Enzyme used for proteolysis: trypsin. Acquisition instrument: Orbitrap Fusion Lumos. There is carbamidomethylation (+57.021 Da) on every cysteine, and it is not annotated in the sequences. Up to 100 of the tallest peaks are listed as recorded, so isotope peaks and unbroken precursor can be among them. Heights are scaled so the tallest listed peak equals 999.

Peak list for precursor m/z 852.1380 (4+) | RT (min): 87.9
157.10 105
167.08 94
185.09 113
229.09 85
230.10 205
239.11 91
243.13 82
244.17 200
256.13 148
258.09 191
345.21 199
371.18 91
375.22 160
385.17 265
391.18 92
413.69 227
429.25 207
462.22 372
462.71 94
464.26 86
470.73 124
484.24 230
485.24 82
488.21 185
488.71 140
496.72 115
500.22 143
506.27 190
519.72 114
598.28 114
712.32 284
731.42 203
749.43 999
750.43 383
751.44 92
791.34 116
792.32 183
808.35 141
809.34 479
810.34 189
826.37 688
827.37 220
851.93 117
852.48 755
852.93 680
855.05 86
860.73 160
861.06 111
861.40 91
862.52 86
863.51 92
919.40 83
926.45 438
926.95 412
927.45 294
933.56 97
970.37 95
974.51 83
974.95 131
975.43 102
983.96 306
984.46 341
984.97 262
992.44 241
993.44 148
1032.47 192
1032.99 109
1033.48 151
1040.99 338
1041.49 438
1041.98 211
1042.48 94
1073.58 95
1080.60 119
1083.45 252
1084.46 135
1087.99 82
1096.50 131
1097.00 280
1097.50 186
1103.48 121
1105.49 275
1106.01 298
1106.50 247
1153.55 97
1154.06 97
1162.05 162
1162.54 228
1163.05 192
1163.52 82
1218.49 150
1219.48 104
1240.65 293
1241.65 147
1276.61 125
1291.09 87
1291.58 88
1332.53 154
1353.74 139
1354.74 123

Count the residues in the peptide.
31 residues.

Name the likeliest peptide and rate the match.
SPAEVNNNPCLENN(+0.98)GGCSHLCFALPGLHTPK
Confidence: very likely, 95%

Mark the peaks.
244.17 y2 +PK
345.21 y3 +T
749.43 y7
375.22 y7²⁺
862.52 y8 +L
933.56 y9 +A
1080.60 y10 +F
1240.65 y11 +C
1353.74 y12 +L
926.45 y17²⁺
983.96 y18²⁺ +N(+0.98)
1040.99 y19²⁺ +N
1105.49 y20²⁺ +E
1162.05 y21²⁺ +L
860.73 y23³⁺ +PC
185.09 b2 +SP
256.13 b3 +A
385.17 b4 +E
484.24 b5 +V
598.28 b6 +N
712.32 b7 +N
826.37 b8 +N
1083.45 b10 +PC
464.26 y4-H2O
731.42 y7-H2O
974.95 y18-H2O²⁺
1032.47 y19-NH3²⁺
1096.50 y20-H2O²⁺
1097.00 y20-NH3²⁺
1153.55 y21-NH3²⁺
167.08 b2-H2O
808.35 b8-H2O
809.34 b8-NH3
157.10 a2
229.09 int(NN)
230.10 int(PC-CO)
239.11 int(HT)
243.13 int(LE)
258.09 int(PC)
371.18 int(PCL)
500.22 int(PCLE)
506.27 int(PGLHT)
485.24 b5 iso1
750.43 y7 iso1
751.44 y7 iso2
810.34 b8-NH3 iso1
827.37 b8 iso1
861.06 y23³⁺ iso1
861.40 y23³⁺ iso2
926.95 y17²⁺ iso1
927.45 y17²⁺ iso2
984.46 y18²⁺ iso1
984.97 y18²⁺ iso2
1041.49 y19²⁺ iso1
1041.98 y19²⁺ iso2
1042.48 y19²⁺ iso3
1084.46 b10 iso1
1097.50 y20-NH3²⁺ iso1
1154.06 y21-NH3²⁺ iso1
1162.54 y21²⁺ iso1
1163.05 y21²⁺ iso2
1241.65 y11 iso1
1354.74 y12 iso1

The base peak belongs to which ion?
Assignment for m/z 749.43: y7, i.e. the last 7 residues (PGLHTPK), charge 1+.

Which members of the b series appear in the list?
b2, b3, b4, b5, b6, b7, b8 and b10.